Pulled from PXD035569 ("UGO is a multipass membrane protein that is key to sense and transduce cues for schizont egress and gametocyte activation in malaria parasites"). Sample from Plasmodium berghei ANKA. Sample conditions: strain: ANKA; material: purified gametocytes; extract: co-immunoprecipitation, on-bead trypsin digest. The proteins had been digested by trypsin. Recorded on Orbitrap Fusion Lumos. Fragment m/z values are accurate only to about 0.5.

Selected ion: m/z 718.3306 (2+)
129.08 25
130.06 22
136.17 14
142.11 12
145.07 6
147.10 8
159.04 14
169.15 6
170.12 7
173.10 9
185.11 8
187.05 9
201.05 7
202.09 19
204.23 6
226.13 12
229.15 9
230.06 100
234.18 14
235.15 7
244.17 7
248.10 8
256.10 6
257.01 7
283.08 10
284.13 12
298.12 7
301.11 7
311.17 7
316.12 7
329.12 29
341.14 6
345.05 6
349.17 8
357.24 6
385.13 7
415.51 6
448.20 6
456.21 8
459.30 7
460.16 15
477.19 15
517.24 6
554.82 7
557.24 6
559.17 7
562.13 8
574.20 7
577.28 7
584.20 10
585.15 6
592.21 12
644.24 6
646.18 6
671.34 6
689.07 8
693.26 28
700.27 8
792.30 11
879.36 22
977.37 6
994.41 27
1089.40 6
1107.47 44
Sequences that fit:
- [+57.0215]-DGVLDSVTDQDSK (toss-up, 55%)
- D[+57.0215]GVLDSVTDQDSK (long shot, 30%)
Localization is not certain.
Measured neutral mass: 1434.647 Da
Ions assigned for the first candidate: y1-18 129.08 | a1 145.07 | y1 147.10 | b1 173.10 | a2 202.09 | b2 230.06 | y2 234.18 | a3 301.11 | b3-18 311.17 | b3 329.12 | y3 349.17 | y4-17 460.16 | y4 477.19 | b5 557.24 | y5-18 574.20 | y5 592.21 | b6 644.24 | y6 693.26 | y7 792.30 | y8 879.36 | y9-17 977.37 | y9 994.41 | y10-18 1089.40 | y10 1107.47